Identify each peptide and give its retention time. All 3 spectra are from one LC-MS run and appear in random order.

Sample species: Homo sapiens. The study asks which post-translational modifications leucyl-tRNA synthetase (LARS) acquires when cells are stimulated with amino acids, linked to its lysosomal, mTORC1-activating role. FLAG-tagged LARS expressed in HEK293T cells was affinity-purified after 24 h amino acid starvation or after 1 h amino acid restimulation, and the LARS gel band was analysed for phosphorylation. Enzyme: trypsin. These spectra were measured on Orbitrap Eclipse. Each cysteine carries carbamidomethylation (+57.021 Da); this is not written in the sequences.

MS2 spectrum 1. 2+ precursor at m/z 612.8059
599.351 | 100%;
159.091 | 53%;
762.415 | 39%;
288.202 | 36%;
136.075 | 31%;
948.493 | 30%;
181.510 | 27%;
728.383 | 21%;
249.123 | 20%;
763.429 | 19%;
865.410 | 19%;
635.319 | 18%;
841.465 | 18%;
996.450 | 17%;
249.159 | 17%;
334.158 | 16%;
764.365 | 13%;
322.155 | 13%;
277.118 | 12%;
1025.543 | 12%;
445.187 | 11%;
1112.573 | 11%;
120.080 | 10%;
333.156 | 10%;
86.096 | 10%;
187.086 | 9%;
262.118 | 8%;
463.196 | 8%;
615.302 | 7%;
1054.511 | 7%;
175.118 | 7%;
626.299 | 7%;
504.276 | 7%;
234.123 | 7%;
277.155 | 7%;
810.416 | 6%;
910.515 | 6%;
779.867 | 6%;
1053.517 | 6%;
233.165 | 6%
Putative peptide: EFWYPVDLR 99%
Annotated peaks: y5 = 599.351; imm(W) = 159.091; y6 = 762.415; y2 = 288.202; imm(Y) = 136.075; y7 = 948.493; a2 = 249.123; int(FW) = 334.158; b2 = 277.118; b3-H2O = 445.187; imm(F) = 120.080; imm(L/I) = 86.096; b3 = 463.196; y1 = 175.118
tR = 108.5 min

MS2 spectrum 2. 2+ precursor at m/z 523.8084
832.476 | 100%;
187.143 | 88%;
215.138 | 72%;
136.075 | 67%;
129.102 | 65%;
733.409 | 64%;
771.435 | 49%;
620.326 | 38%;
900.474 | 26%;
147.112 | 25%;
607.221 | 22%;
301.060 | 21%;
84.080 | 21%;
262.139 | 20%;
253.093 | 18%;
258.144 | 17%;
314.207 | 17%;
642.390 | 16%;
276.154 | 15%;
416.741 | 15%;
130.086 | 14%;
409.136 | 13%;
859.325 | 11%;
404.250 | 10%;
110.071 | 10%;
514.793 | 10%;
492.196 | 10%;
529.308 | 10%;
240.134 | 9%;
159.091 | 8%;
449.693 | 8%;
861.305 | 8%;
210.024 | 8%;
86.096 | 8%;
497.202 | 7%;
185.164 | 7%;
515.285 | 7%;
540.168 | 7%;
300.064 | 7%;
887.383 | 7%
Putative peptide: TLVITDKEK 99%
Annotated peaks: y7 = 832.476; a2 = 187.143; b2 = 215.138; y1-H2O = 129.102; y6 = 733.409; y5 = 620.326; y1 = 147.112; imm(K-NH3) = 84.080; y2-H2O = 258.144; b3 = 314.207; y2 = 276.154; y7++ = 416.741; y1-NH3 = 130.086; y3 = 404.250; imm(L/I) = 86.096
tR = 20.6 min

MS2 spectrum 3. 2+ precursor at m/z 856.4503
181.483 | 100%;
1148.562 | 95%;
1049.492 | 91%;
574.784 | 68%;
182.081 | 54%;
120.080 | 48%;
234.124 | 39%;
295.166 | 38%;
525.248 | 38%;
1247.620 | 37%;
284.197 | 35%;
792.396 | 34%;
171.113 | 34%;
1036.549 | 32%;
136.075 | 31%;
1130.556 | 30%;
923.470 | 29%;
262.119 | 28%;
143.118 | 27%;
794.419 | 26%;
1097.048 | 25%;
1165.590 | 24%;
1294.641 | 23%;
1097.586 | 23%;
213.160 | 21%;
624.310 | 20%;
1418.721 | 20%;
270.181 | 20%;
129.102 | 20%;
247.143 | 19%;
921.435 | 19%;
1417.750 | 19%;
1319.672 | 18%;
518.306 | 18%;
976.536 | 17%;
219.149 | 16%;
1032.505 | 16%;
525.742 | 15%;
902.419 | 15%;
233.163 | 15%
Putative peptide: VFSSSQGVEQVVLGLY 99%
Annotated peaks: b11 = 1148.562; b10 = 1049.492; y1 = 182.081; imm(F) = 120.080; y2 = 295.166; b12 = 1247.620; int(LGL) = 284.197; b8 = 792.396; int(LG) = 171.113; imm(Y) = 136.075; b11-H2O = 1130.556; int(LG-CO) = 143.118; int(VL) = 213.160; int(VLG) = 270.181; b2 = 247.143; b9 = 921.435; b14 = 1417.750; a2 = 219.149
tR = 128.6 min